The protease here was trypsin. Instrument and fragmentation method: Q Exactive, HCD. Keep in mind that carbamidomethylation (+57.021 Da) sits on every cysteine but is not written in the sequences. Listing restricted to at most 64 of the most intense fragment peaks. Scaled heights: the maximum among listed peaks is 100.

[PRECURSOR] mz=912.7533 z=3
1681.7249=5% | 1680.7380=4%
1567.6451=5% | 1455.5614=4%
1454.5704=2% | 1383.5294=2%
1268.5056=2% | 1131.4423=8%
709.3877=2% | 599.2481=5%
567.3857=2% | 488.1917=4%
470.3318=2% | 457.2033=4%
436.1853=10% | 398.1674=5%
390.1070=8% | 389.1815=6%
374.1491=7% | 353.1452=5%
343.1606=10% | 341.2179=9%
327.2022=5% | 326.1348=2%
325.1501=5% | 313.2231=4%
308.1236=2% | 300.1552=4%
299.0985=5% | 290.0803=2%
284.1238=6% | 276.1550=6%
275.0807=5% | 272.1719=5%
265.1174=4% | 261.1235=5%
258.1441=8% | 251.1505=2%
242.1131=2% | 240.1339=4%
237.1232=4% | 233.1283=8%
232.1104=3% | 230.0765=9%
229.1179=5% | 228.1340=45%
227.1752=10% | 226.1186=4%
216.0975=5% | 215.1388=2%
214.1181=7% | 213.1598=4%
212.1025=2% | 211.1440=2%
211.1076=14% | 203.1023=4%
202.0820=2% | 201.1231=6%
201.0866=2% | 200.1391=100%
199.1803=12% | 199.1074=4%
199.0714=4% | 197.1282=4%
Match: NLDNCVNIILLADHGMDQTYCEK
Match confidence: almost certain, 99%
Theoretical neutral mass: 2735.2353 Da
Precursor error: +1.0 ppm
Intensity explained: 75%
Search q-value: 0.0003
Order not fixed by the main ion series: N1-L2, C5-I9, G15-T19, E22-K23
Peak assignments:
276.1550  y_2
436.1853  y_3
599.2481  y_4
1131.4423  y_9
1268.5056  y_10
1383.5294  y_11
1454.5704  y_12
1567.6451  y_13
1680.7380  y_14
228.1340  b_2
343.1606  b_3
457.2033  b_4
258.1441  y_2-H2O
211.1076  b_2-NH3
325.1501  b_3-H2O
326.1348  b_3-NH3
200.1391  a_2
199.1803  int II-CO
201.1231  int LD-CO
202.0820  int DN-CO
214.1181  int VN
227.1752  int II
229.1179  int LD
230.0765  int DN
237.1232  int TY-CO
265.1174  int TY
275.0807  int NC
290.0803  int CE
300.1552  int LAD
327.2022  int VNI
341.2179  int NII
374.1491  int NCV
390.1070  int DNC
488.1917  int NCVN